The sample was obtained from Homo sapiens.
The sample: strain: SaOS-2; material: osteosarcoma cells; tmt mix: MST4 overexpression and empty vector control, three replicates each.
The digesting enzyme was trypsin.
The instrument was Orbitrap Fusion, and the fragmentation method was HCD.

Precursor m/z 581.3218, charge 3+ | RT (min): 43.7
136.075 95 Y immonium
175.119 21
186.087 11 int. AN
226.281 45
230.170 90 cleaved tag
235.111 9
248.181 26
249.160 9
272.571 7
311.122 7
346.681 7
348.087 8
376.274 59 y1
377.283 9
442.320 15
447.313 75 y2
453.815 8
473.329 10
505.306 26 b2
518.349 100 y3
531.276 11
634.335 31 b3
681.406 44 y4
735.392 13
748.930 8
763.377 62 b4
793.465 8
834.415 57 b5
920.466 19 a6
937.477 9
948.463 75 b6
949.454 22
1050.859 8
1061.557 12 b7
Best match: (tmt)-FQEEANIYAAK(tmt)
Match confidence: 0.50
Could also be: (tmt)-FQEEANLYAAK(tmt) (confidence 0.50)